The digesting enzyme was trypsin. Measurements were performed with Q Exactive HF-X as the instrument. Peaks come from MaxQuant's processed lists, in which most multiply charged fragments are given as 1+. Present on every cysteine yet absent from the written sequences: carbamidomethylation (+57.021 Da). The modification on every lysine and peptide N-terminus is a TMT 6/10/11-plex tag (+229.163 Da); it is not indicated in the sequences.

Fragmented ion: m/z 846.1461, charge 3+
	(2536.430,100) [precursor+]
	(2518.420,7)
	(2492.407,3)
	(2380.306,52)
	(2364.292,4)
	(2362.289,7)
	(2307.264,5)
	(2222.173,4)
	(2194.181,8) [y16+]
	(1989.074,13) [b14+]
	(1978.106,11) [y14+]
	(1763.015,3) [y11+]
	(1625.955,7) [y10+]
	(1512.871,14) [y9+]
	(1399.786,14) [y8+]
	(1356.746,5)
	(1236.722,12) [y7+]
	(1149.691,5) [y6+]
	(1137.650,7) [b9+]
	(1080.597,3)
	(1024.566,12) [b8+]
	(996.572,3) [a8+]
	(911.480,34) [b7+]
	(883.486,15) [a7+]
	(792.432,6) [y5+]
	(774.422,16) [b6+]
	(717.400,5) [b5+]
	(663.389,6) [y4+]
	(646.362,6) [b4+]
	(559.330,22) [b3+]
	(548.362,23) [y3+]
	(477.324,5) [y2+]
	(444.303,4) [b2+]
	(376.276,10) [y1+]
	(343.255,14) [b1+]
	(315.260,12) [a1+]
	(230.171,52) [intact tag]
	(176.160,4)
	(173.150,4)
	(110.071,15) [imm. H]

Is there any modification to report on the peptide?
No, nothing to report.

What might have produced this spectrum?
ITDSAGHILYSKEDATK
Conf.: 99%

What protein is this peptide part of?
Transmembrane emp24 domain-containing protein 10 (TMED10, P49755), residues 76 to 92.

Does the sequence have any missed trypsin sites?
missed=1; after K12.